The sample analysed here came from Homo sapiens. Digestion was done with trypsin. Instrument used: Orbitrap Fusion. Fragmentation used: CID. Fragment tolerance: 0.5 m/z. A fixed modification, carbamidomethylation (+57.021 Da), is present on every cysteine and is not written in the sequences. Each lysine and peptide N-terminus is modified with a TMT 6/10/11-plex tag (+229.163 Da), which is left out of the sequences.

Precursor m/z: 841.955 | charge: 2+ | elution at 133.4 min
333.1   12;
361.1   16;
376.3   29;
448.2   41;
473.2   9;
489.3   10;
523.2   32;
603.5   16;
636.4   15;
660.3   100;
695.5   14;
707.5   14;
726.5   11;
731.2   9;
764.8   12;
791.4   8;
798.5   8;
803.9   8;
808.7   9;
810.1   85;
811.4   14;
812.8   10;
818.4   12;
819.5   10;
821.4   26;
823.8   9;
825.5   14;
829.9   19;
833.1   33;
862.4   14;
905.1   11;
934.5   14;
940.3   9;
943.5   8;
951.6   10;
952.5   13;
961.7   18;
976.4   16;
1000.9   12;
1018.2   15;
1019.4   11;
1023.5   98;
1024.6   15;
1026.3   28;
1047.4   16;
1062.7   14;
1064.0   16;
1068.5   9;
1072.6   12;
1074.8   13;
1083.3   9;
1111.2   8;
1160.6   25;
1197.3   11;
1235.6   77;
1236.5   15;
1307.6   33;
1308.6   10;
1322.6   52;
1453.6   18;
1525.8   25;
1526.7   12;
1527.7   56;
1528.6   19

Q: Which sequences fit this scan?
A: MSPDAMNALFK
P(correct): 0.99
Other candidates: none close

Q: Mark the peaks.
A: 333.1: a1 | 361.1: b1 | 376.3: y1 | 448.2: b2 | 523.2: y2 | 636.4: y3 | 660.3: b4 | 707.5: y4 | 731.2: b5 | 821.4: y5 | 833.1: precursor-H2O²⁺ | 862.4: b6 | 934.5: y6-H2O | 952.5: y6 | 976.4: b7 | 1023.5: y7 | 1024.6: y7 13C | 1047.4: b8 | 1160.6: b9 | 1235.6: y9 | 1236.5: y9 13C | 1307.6: b10 | 1308.6: b10 13C | 1322.6: y10

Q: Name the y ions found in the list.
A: y1, y2, y3, y4, y5, y6, y7, y9 and y10.

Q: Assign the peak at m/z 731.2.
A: The peak at m/z 731.2 is b5: the first 5 residues (MSPDA), charge 1+.

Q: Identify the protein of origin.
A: Heat shock 70 kDa protein 12A (HSPA12A, O43301), residues 443 to 453.

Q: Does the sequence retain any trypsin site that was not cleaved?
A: There are none.